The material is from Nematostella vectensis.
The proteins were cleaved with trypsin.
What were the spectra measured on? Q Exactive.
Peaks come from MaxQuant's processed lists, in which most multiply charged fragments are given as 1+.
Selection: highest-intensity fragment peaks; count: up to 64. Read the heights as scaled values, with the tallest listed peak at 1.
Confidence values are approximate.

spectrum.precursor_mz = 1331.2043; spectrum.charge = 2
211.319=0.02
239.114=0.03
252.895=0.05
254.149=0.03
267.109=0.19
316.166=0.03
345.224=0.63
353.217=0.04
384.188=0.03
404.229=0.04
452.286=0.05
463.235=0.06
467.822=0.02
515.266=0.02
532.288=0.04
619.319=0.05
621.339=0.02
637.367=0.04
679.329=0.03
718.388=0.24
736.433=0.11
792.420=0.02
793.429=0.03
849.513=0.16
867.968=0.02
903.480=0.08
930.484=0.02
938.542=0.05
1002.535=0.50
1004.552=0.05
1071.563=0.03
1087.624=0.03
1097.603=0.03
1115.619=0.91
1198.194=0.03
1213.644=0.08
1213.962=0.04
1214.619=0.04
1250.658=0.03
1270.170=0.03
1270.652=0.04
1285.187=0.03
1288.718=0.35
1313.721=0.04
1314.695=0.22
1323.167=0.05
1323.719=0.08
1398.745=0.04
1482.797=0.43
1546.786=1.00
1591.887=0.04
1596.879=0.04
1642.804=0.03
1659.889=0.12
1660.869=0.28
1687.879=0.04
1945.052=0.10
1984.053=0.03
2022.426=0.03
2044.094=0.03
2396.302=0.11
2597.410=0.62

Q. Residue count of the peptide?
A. 23 amino acid residues.

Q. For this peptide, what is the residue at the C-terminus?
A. Lysine, i.e. K.

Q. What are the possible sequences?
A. HEPVGVVGQVIPWNFPLLM[Oxidation]QAWK 99%

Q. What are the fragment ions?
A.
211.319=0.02 [?]
239.114=0.03 [a2]
252.895=0.05 [?]
254.149=0.03 [internal-PVG]
267.109=0.19 [b2]
316.166=0.03 [y2-NH3]
345.224=0.63 [?]
353.217=0.04 [internal-PVGV]
384.188=0.03 [?]
404.229=0.04 [y3]
452.286=0.05 [internal-PVGVV]
463.235=0.06 [b4]
467.822=0.02 [?]
515.266=0.02 [y4-NH3]
532.288=0.04 [y4]
619.319=0.05 [b6]
621.339=0.02 [?]
637.367=0.04 [?]
679.329=0.03 [y5]
718.388=0.24 [b7]
736.433=0.11 [?]
792.420=0.02 [?]
793.429=0.03 [?]
849.513=0.16 [?]
867.968=0.02 [?]
903.480=0.08 [?]
930.484=0.02 [?]
938.542=0.05 [y8-CH4SO]
1002.535=0.50 [b10]
1004.552=0.05 [?]
1071.563=0.03 [?]
1087.624=0.03 [a11]
1097.603=0.03 [b11-H2O]
1115.619=0.91 [b11]
1198.194=0.03 [?]
1213.644=0.08 [?]
1213.962=0.04 [?]
1214.619=0.04 [?]
1250.658=0.03 [?]
1270.170=0.03 [?]
1270.652=0.04 [?]
1285.187=0.03 [?]
1288.718=0.35 [?]
1313.721=0.04 [?]
1314.695=0.22 [?]
1323.167=0.05 [?]
1323.719=0.08 [?]
1398.745=0.04 [b13]
1482.797=0.43 [y12-CH4SO]
1546.786=1.00 [y12]
1591.887=0.04 [?]
1596.879=0.04 [?]
1642.804=0.03 [?]
1659.889=0.12 [?]
1660.869=0.28 [?]
1687.879=0.04 [?]
1945.052=0.10 [?]
1984.053=0.03 [?]
2022.426=0.03 [?]
2044.094=0.03 [?]
2396.302=0.11 [?]
2597.410=0.62 [?]

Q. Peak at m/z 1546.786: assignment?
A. The peak at m/z 1546.786 comes from y12, that is, the last 12 residues (PWNFPLLMQAWK), charge 1+.

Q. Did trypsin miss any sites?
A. Zero.

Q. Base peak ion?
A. The ion y12 accounts for m/z 1546.786: the last 12 residues (PWNFPLLMQAWK), charge 1+.